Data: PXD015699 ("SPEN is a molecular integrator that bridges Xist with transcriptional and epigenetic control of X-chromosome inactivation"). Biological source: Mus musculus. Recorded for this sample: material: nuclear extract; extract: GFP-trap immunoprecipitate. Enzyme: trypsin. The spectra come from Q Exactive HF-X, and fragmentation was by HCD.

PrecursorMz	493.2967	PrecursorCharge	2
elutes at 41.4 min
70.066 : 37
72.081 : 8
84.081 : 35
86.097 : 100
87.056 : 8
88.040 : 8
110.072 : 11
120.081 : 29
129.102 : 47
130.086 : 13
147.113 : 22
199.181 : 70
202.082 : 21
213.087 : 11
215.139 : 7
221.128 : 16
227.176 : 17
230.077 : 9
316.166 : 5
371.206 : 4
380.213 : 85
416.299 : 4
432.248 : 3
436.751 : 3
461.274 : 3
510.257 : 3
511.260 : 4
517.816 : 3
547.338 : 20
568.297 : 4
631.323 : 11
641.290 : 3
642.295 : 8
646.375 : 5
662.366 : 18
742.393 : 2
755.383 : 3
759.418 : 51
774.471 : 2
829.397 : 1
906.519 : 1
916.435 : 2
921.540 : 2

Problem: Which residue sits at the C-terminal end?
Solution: Lysine, i.e. K.

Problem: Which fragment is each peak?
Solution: 86.097 imm L/I, 380.213 y6^2+, 199.181 a2, 759.418 y6, 129.102 y1-H2O, 70.066 imm P, 84.081 imm K-NH3, 147.113 y1, 547.338 y4, 662.366 y5, 227.176 b2, 130.086 y1-NH3, 213.087 int. PD, 88.040 imm D, 371.206 y6-H2O^2+, 416.299 y3, 436.751 y7^2+, 742.393 y6-NH3

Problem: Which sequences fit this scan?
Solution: LLPDMLRK, probability 99%

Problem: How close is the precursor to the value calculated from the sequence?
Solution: Compared with the calculated m/z (493.2968), the error amounts to -0.2 ppm.

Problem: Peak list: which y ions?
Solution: y1, y3, y4, y5, y6 and y7.